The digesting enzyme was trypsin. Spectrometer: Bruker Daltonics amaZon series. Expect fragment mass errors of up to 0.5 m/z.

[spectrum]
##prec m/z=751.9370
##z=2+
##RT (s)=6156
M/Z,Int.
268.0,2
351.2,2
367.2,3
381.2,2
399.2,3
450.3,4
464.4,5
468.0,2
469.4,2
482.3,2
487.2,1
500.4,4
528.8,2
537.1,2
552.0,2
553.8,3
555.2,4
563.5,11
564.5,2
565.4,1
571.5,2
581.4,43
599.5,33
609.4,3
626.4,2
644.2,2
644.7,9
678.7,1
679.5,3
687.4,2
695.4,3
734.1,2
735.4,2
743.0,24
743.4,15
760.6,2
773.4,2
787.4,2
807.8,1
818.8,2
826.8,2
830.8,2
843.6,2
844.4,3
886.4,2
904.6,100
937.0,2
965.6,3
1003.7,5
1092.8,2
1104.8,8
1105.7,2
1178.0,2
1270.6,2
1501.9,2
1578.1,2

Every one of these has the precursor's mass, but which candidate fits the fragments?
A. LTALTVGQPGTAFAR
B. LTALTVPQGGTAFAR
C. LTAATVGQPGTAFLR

Option B. b and y ions that find a matching peak: 11 for A, 13 for B and 4 for C.

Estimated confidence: 0.99
Labelled peaks: 904.6 [y9]; 581.4 [b6-H2O]; 599.5 [b6]; 743.0 [parent-H2O(2+)]; 644.7 [y13(2+)]; 1104.8 [y11]; 464.4 [y4]; 1003.7 [y10]; 500.4 [b5]; 609.4 [y12(2+)]; 695.4 [y14(2+)]; 571.5 [a6]; 1105.7 [y11 13C]